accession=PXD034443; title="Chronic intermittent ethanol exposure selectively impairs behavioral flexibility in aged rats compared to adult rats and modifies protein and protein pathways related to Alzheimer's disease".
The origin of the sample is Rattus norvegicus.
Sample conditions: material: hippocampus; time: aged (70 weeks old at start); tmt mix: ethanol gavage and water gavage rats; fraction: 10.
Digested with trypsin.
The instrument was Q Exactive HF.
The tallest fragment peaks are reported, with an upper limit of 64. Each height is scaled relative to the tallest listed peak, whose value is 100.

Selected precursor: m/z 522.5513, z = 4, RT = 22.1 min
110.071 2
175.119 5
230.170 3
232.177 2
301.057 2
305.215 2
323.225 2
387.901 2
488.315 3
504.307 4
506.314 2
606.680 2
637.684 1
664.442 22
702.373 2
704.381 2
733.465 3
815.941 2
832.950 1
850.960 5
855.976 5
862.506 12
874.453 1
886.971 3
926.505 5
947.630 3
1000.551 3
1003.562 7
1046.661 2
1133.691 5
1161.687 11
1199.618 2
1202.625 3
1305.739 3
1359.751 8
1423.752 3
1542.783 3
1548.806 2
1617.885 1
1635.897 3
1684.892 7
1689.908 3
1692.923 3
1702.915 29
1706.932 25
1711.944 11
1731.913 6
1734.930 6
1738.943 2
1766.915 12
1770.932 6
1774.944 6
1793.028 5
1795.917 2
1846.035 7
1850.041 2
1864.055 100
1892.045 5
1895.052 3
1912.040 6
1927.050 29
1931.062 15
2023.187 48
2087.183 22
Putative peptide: [TMTpro]-K[TMTpro]THADM[Oxidation]DGK[TMTpro]R
Assignment confidence: 90%
PTMs: a TMTpro tag on the N-terminus, a TMTpro tag on K1, oxidation on M6 and a TMTpro tag on K9
Chemical formula: C70[13C]21H154N20[15N]6O26S
Calculated mass: 2086.1775 Da
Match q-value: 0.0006
Organism: Rattus norvegicus
Precursor neutral mass: 2086.176 Da
Assignments:
110.071 2 immonium H
175.119 5 y1
230.170 3 unknown
232.177 2 unknown
301.057 2 unknown
305.215 2 intact tag
323.225 2 unknown
387.901 2 b5+++
488.315 3 b3++
504.307 4 unknown
506.314 2 unknown
606.680 2 unknown
637.684 1 unknown
664.442 22 y3
702.373 2 unknown
704.381 2 unknown
733.465 3 unknown
815.941 2 unknown
832.950 1 unknown
850.960 5 unknown
855.976 5 unknown
862.506 12 y5-CH4SO
874.453 1 unknown
886.971 3 unknown
926.505 5 y5
947.630 3 a3
1000.551 3 unknown
1003.562 7 unknown
1046.661 2 b4
1133.691 5 a5
1161.687 11 b5
1199.618 2 unknown
1202.625 3 unknown
1305.739 3 unknown
1359.751 8 b7-CH4SO
1423.752 3 b7
1542.783 3 unknown
1548.806 2 unknown
1617.885 1 unknown
1635.897 3 unknown
1684.892 7 unknown
1689.908 3 unknown
1692.923 3 unknown
1702.915 29 unknown
1706.932 25 unknown
1711.944 11 unknown
1731.913 6 unknown
1734.930 6 unknown
1738.943 2 unknown
1766.915 12 unknown
1770.932 6 unknown
1774.944 6 unknown
1793.028 5 unknown
1795.917 2 unknown
1846.035 7 unknown
1850.041 2 unknown
1864.055 100 unknown
1892.045 5 unknown
1895.052 3 b9-H2O
1912.040 6 unknown
1927.050 29 unknown
1931.062 15 unknown
2023.187 48 unknown
2087.183 22 prec